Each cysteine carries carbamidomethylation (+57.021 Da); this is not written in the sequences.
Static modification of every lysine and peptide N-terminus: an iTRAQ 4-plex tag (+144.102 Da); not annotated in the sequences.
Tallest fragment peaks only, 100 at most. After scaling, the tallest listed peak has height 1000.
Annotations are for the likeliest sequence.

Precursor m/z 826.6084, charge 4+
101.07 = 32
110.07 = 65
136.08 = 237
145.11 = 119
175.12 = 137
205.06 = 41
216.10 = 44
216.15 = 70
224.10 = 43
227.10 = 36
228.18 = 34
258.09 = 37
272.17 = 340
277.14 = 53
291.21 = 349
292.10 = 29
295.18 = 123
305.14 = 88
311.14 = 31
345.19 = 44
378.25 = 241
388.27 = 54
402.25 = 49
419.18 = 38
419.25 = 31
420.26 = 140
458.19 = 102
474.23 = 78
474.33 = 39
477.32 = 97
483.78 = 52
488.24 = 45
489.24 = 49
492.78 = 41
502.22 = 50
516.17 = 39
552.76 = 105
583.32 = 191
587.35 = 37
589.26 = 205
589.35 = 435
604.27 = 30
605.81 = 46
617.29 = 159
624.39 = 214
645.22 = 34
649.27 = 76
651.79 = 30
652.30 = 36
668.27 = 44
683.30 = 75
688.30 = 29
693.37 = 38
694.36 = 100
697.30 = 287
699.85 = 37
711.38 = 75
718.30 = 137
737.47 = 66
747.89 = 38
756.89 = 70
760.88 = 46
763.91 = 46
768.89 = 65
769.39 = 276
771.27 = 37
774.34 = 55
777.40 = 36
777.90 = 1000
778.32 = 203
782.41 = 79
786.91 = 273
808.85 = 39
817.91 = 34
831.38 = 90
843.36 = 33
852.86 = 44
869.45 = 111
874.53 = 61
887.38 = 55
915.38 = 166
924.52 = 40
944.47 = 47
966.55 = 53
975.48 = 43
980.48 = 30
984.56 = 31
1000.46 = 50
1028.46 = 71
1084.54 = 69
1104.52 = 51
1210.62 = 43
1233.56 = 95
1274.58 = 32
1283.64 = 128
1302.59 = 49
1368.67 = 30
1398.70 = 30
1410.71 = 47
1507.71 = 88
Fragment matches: 291.21 is y1 | 420.26 is y2 | 583.32 is y3 | 711.38 is y4 | 782.41 is y5 | 869.45 is y6 | 1084.54 is y8 | 474.33 is b2 | 589.35 is b3 | 295.18 is b3^2 | 975.48 is b6 | 488.24 is b6^2 | 1104.52 is b7 | 552.76 is b7^2 | 1233.56 is b8 | 617.29 is b8^2 | 697.30 is b9^2 | 774.34 is b11^2 | 402.25 is y2-H2O | 693.37 is y4-H2O | 694.36 is y4-NH3 | 980.48 is y7-NH3 | 688.30 is b9-H2O^2 | 808.85 is b12-H2O^2 | 852.86 is b13-NH3^2 | 292.10 is int(SM(+15.99)G) | 516.17 is int(PCEE) | 645.22 is int(PCEEE) | 101.07 is Q immonium | 136.08 is Y immonium | 145.11 is intact tag
Interpretation: GKDPCEEECPGSSM(+15.99)GYMSQSAQYEK
P(correct): 55%
Alternatives: GKDPCEEECPGSSMGYM(+15.99)SQSAQYEK (40%)

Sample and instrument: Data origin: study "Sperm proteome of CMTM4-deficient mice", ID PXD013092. The sample originates from Mus musculus. Experimental condition: material: sperm; itraq mix: Cmtm4 knockout and wild type. Digestion of the proteins employed trypsin. Note that the instrument was Q Exactive.